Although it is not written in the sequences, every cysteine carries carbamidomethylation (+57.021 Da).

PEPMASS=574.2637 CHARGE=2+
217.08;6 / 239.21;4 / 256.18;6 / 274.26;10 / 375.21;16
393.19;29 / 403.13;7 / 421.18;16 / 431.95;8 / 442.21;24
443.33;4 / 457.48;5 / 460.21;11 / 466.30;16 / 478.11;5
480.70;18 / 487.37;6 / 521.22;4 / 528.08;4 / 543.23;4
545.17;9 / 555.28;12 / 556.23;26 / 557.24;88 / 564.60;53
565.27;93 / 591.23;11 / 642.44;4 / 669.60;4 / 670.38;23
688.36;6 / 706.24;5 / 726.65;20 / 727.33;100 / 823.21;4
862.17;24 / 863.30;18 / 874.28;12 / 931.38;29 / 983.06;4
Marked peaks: 442.21 is y3+ | 557.24 is y4+ | 670.38 is y5+ | 727.33 is y6+ | 874.28 is y7+ | 931.38 is y8+ | 466.30 is y8++ | 217.08 is b2+ | 274.26 is b3+ | 421.18 is b4+ | 478.11 is b5+ | 591.23 is b6+ | 706.24 is b7+ | 256.18 is b3-H2O+ | 403.13 is b4-H2O+ | 460.21 is b5-H2O+ | 688.36 is b7-H2O+ | 393.19 is a4+ | 565.27 is p-H2O++ | 443.33 is y3+ M+1
Call: TDGFGIDTCR(+6.02)
Est. probability: 99%
Other contenders: none
Molecular formula: C40[13C]6H72N14O18S
Precursor mass error: +5.0 ppm
Matched intensity: 67%
Cleavages seen: 6 of 9
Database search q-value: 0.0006
Source protein: Calpain small subunit 1 (Capns1, O88456)
Organism: Mus musculus
Measured neutral mass: 1146.513 Da

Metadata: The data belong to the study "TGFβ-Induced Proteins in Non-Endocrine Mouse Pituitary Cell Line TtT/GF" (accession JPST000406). The sample was taken from Mus musculus. Conditions of this sample: strain: TtT/GF; material: cultured cells; silac mix: vehicle (light) and SB431542 TGFβ receptor I inhibitor (heavy); fraction: fraction 1. Enzyme used for proteolysis: trypsin. The mass spectrometer used for acquisition was LTQ Orbitrap. Expect fragment mass errors of up to 0.5 m/z.